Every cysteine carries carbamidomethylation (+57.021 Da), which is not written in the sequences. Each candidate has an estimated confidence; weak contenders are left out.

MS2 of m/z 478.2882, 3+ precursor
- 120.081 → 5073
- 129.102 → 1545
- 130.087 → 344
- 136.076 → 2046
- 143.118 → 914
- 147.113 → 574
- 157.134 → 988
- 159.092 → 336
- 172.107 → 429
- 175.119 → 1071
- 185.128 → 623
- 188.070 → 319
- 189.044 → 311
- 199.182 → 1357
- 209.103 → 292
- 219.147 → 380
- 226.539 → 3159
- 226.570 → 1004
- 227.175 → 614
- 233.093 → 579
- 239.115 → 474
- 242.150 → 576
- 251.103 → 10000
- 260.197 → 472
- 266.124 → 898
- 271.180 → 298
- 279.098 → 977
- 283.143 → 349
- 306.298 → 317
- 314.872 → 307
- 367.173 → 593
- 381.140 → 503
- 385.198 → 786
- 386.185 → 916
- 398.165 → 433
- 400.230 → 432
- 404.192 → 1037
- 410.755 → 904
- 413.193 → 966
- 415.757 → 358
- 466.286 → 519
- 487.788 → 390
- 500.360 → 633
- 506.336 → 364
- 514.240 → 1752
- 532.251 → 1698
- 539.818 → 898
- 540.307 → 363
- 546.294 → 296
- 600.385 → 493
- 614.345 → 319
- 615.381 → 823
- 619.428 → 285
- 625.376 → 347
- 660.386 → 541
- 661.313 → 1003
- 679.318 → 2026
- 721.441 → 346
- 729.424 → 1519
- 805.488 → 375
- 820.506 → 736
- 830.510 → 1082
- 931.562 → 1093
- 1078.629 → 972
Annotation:
175.119,y1 +R
500.360,y4 +IVL
615.381,y5 +D
830.510,y7 +SK
415.757,y7²⁺
931.562,y8 +T
466.286,y8²⁺
1078.629,y9 +F
539.818,y9²⁺
660.386,y12²⁺ +AGI
185.128,b2 +IA
242.150,b3 +G
271.180,y2-NH3
157.134,a2
120.081,imm(F)
Peptide candidates:
1. IAGIFTSKDIVLR, probability 99%
PTMs: none; Chemical formula: C66H113N17O18; Share of listed intensity explained: 25%; Cleavages seen: 9 of 12; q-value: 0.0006; Measured neutral mass: 1431.843 Da; Residues whose order the peaks leave open: S7-K8, I10-L12

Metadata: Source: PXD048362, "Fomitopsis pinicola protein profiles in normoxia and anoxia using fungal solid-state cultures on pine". Origin (species): Fomitopsis pinicola. The proteins had been digested by trypsin. The instrument was Orbitrap Exploris 480.